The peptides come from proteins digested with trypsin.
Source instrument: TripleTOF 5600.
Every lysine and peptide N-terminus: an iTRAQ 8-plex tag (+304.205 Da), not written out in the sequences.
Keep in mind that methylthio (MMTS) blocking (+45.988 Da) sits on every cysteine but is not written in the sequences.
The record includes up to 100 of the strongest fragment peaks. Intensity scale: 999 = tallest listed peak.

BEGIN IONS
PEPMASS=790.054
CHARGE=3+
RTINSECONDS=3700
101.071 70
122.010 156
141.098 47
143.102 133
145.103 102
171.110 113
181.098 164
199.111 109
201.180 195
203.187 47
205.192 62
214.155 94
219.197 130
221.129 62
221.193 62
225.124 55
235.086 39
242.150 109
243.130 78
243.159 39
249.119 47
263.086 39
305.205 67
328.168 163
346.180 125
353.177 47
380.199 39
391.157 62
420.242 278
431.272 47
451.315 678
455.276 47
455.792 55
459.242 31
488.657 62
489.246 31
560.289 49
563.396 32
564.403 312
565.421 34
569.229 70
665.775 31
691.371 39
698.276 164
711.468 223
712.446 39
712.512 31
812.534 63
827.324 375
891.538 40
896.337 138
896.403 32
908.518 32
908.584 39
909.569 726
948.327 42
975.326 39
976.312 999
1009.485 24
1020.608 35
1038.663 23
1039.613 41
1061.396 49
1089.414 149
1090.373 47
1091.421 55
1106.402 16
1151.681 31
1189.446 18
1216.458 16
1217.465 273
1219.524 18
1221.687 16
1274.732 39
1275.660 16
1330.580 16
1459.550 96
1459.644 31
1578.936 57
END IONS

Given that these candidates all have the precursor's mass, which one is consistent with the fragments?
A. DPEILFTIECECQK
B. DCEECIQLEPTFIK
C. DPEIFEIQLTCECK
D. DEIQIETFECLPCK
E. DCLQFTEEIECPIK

DCEECIQLEPTFIK, choice B.

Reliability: confident
Explained peaks: y1 at 451.32, y2 at 564.40, y3 at 711.47, y4 at 812.53, y5 at 909.57, y7 at 1151.68, b1 at 420.24, b2 at 569.23, b3 at 698.28, b4 at 827.32, b5 at 976.31, b6 at 1089.41, b7 at 1217.47, y6-H2O at 1020.61, a5 at 948.33, internal IQ-CO at 214.16, internal IQ at 242.15, internal CI at 263.09, immonium Q at 101.07